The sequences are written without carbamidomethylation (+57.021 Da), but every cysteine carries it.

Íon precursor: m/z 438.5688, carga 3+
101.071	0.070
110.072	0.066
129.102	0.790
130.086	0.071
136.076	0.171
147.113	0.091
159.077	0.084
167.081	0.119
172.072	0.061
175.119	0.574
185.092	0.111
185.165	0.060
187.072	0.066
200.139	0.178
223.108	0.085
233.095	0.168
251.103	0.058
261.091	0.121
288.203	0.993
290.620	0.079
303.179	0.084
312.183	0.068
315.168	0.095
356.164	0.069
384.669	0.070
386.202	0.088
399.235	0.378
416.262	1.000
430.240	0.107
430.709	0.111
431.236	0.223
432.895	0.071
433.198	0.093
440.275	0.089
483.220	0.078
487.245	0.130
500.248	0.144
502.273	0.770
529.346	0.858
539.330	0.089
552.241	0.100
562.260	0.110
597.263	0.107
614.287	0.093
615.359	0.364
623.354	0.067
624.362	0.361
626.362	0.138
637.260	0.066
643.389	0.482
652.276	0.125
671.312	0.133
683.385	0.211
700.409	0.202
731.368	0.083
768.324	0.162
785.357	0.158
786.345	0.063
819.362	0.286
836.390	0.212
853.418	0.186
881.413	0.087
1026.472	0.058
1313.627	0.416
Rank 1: AKDANNGNLQLR - secure, 98%
Modifications: none
Molecular formula: C53H92N20O19
Calculated mass: 1312.6848 Da
Error: -0.1 ppm
Matched intensity: 52%
Bonds covered: 10 of 11
Protein's organism: Homo sapiens
Precursor neutral mass: 1312.685 Da
Order not shown by the fragments: A1-K2
Assignments:
Q immonium	101.071
DA-CO internal	159.077
NG internal	172.072
y1	175.119
b4-NH3^2	185.092
DA internal	187.072
b2	200.139
y2	288.203
b3	315.168
b8-NH3^2	384.669
b4	386.202
y3-NH3	399.235
y3	416.262
parent-NH3^3	432.895
b5-NH3	483.220
b5	500.248
y4	529.346
b6-NH3	597.263
b6	614.287
y5-NH3	626.362
y5	643.389
b7	671.312
y6-NH3	683.385
y6	700.409
b8-NH3	768.324
b8	785.357
b9-NH3	881.413

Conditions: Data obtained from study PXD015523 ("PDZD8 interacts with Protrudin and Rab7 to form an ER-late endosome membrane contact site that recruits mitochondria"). The sample was prepared from Homo sapiens. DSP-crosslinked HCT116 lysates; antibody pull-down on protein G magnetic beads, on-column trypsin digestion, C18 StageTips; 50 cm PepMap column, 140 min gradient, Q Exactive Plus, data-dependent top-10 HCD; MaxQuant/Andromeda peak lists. Experimental condition: strain: HCT116; material: cells; treatment: DSP crosslinking; extract: immunoprecipitation, on-bead tryptic digest. Proteins were proteolysed with trypsin. Acquired on Q Exactive Plus. Fragment peaks have been charge-reduced to 1+ wherever their charge could be determined.